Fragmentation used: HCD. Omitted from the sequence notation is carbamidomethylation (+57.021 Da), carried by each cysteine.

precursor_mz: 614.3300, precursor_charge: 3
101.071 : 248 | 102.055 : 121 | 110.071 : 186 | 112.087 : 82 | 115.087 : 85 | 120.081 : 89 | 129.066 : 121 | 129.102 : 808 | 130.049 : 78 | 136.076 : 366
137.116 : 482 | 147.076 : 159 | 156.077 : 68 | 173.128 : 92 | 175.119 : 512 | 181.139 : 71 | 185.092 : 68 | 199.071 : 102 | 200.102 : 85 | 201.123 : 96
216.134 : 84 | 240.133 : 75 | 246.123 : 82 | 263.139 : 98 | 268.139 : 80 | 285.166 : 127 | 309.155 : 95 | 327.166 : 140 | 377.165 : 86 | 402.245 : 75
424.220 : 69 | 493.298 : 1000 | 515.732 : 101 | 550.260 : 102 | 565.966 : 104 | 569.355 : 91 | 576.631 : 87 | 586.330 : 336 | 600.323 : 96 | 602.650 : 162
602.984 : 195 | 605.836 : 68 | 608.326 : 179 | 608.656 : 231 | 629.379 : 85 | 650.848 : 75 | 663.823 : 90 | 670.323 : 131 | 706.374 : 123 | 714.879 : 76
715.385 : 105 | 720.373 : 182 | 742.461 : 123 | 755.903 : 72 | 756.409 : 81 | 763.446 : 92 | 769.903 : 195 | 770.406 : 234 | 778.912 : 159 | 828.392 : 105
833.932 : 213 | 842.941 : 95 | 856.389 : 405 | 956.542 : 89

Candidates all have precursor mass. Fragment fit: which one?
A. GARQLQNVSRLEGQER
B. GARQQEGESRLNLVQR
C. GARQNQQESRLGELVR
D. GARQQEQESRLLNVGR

B, which is GARQQEGESRLNLVQR.

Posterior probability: 99%
Ion assignments: 101.071 [a2] | 102.055 [imm E] | 112.087 [imm R-NH3] | 129.066 [b2] | 175.119 [y1] | 268.139 [b3-NH3] | 285.166 [b3] | 402.245 [y3] | 493.298 [y8 2+] | 550.260 [b10 2+] | 586.330 [y10 2+] | 608.326 [precursor-H2O 3+] | 608.656 [precursor-NH3 3+] | 629.379 [y5] | 650.848 [y11 2+] | 663.823 [b12 2+] | 670.323 [b6] | 706.374 [y12-NH3 2+] | 714.879 [y12 2+] | 715.385 [y12 2+ isotope] | 720.373 [b13 2+] | 742.461 [y6] | 769.903 [b14 2+] | 770.406 [b14 2+ isotope] | 778.912 [y13 2+] | 828.392 [a8] | 833.932 [b15 2+] | 856.389 [b8]